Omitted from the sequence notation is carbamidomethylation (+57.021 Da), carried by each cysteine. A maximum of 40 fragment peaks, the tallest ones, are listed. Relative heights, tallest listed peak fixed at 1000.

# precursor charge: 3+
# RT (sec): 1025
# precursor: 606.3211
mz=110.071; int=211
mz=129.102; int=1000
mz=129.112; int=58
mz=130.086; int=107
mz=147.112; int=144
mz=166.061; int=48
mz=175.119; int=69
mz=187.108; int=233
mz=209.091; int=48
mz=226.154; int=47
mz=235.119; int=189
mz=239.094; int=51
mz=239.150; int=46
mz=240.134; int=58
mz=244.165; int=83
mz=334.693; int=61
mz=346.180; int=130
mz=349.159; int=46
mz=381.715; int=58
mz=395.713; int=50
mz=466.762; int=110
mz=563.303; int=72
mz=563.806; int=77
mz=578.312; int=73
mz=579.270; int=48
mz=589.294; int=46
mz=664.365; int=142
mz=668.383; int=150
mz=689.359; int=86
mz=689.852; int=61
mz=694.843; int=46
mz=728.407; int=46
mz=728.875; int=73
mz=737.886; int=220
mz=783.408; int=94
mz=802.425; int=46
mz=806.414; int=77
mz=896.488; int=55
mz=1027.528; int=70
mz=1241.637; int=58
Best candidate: DVKPHNVMIDHQQKK
Estimated confidence: secure, 99%
Other possibilities: none
Modified residues: none | Chemical formula: C78H129N25O23S | Theoretical neutral mass: 1815.9414 Da | Bonds covered: 8 of 14 | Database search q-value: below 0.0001 | Protein match: Casein kinase II subunit alpha' (CSNK2A2, P19784) | Location: 157-171 | Organism: Homo sapiens | Order taken from the database: D1-K3, H5-N6, H11-K14
Assignments:
- H immonium, 110.071
- y1-18, 129.102
- y1-17, 130.086
- y1, 147.112
- a2, 187.108
- internal-KP, 226.154
- internal-PH, 235.119
- y5^2+, 334.693
- b6^2+, 346.180
- internal-PHN, 349.159
- b7^2+, 395.713
- y9^2+, 563.806
- internal-PHNVM, 579.270
- y5, 668.383
- y11^2+, 689.359
- y12-18^2+, 728.875
- y12^2+, 737.886
- y6, 783.408
- y7, 896.488
- y8, 1027.528

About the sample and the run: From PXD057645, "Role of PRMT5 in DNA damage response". The sample is from Homo sapiens. Recorded for this sample: treatment: untreated. Digestion: trypsin. The peptide ions were fragmented by HCD; the mass spectrometer was Orbitrap Exploris 240.